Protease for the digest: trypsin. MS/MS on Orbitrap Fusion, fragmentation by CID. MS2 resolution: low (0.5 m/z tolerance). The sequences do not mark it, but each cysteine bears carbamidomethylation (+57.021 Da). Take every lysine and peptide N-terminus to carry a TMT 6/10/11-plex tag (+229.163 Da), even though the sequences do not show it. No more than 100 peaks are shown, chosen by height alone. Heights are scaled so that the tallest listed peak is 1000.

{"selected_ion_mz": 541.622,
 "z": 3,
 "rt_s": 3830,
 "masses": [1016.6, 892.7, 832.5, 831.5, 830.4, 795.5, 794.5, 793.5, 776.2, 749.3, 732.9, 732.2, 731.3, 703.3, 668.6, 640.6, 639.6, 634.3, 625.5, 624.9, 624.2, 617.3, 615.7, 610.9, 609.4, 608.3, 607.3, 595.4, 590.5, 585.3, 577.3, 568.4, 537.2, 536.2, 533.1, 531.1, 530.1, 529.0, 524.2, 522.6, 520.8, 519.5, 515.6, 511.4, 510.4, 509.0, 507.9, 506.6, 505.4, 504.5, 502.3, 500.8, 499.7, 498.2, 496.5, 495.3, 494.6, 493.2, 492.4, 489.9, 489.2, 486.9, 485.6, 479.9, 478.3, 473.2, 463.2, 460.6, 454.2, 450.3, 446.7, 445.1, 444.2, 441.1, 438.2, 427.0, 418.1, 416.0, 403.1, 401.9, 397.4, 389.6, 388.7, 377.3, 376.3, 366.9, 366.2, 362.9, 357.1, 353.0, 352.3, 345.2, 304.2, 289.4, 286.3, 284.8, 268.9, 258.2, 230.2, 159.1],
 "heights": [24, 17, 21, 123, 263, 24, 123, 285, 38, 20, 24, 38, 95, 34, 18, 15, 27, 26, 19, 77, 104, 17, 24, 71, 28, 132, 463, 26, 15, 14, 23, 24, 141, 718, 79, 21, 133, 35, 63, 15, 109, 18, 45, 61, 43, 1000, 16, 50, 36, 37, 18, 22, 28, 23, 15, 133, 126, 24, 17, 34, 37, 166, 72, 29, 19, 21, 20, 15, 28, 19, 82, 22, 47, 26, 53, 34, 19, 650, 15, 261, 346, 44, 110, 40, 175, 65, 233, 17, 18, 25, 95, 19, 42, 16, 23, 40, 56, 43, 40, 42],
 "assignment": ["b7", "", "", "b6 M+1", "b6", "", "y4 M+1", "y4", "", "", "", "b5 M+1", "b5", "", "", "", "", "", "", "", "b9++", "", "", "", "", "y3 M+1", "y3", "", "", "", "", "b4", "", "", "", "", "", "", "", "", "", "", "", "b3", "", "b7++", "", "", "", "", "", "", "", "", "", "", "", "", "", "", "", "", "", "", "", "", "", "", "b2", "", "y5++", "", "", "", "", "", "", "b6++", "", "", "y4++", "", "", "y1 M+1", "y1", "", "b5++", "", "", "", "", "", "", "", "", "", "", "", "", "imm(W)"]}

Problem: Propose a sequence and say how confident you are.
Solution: SHGGYVWACK
How sure: near certain

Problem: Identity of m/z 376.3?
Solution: m/z 376.3 is identified as y1, representing the last residue (K), charge 1+.